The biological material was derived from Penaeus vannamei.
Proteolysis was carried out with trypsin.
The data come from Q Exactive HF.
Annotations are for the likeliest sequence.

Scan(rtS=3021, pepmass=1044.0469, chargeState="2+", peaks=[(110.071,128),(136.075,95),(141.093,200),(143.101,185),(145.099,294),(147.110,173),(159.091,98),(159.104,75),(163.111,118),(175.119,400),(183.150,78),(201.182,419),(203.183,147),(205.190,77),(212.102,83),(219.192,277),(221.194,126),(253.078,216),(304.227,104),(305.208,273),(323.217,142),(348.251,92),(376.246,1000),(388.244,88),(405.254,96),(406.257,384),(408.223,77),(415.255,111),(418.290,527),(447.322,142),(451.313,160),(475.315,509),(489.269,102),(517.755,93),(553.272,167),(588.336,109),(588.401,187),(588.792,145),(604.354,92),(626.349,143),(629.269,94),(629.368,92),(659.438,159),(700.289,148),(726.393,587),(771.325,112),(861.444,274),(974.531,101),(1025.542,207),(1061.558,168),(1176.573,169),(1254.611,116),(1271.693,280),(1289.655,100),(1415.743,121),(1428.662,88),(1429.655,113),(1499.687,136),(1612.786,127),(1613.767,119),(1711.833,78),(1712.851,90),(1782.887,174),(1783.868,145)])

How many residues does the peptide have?
It has 16 residues.

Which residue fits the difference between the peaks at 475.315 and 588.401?
The gap amounts to 113.086; the matching residue is leucine or isoleucine (L/I) at residue mass 113.084.

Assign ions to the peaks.
y1 +R 175.119
y5 726.393
y8 +IAD 1025.542
y11 +GGD 1254.611
y12 +C[Propionamide] 1428.662
y13 +A 1499.687
y14 +L 1612.786
y15 +V 1711.833
b1 +[iTRAQ8plex]-A 376.246
b2 +V 475.315
b3 +L 588.401
b4 +A 659.438
b14-NH3 1782.887
a1 348.251
a2 447.322
Imm-Y 136.075
y12 isotope 1429.655
y15 isotope 1712.851

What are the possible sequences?
[iTRAQ8plex]-AVLAC[Propionamide]GGDIADYQFIR, 90%

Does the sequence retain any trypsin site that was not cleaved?
No, none.

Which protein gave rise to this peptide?
Proteasome subunit beta (C7M84_015841, A0A423SPQ8), residues 29 to 44.

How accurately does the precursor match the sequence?
With a calculated m/z of 1044.0485, the error comes to -1.5 ppm.

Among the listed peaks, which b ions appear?
b1, b2, b3 and b4.